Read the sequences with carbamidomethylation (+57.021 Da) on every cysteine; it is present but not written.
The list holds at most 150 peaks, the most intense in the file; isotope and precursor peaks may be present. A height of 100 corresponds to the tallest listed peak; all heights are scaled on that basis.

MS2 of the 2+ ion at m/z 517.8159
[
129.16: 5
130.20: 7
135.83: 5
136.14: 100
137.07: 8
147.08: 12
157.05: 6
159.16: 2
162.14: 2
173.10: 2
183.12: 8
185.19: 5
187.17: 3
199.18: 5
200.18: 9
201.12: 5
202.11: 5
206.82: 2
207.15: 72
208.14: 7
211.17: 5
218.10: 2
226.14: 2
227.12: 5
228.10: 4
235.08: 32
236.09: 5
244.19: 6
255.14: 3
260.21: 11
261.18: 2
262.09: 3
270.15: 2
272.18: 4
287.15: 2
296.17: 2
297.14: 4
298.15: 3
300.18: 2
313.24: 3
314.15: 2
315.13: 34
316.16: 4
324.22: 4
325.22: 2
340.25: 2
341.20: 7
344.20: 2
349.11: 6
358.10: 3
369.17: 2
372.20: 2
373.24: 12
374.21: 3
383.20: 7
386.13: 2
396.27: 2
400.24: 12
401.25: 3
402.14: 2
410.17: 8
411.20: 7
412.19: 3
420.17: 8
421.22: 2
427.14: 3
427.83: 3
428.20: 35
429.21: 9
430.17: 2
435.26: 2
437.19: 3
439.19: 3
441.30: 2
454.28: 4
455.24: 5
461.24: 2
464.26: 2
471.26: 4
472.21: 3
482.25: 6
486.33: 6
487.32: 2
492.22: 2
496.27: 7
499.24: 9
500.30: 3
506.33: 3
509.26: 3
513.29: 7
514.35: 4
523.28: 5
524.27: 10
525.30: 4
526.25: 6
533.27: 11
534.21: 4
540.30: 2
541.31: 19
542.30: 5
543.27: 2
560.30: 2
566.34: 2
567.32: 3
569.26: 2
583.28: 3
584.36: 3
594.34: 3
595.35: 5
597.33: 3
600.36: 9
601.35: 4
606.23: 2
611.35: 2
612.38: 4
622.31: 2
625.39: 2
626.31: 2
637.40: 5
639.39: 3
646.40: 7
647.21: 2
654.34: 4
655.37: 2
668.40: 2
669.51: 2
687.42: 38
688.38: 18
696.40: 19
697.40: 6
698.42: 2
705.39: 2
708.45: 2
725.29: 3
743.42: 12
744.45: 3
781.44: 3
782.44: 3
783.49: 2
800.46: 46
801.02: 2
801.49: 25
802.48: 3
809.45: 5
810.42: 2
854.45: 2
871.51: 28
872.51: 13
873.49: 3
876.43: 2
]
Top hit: YALSNLLIK
Reliability: 99%
Mods: none; Formula: C49H83N11O13; Calculated monoisotopic mass: 1033.6172 Da; Precursor mass error: +0.1 ppm; Matched intensity: 29%; Cleavages seen: 8 of 8; From protein: Glycosyl transferase, group 1 (Tery_1356, Q116A5); Order not shown by the fragments: none
Labelled peaks: 207.15 [a2], 800.46 [y7], 687.42 [y6], 235.08 [b2], 871.51 [y8], 688.38 [y6 isotope], 872.51 [y8 isotope], 147.08 [y1], 373.24 [y3], 260.21 [y2], 600.36 [y5], 486.33 [y4], 601.35 [y5 isotope], 374.21 [y3 isotope], 487.32 [y4 isotope]

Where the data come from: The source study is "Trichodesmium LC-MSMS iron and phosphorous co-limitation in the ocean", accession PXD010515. Source organism: Trichodesmium erythraeum IMS101. Sample conditions: strain: IMS101. Digestion was done with trypsin. MS/MS acquired on Orbitrap Fusion. Low-resolution MS/MS; allow 0.5 m/z on fragment masses.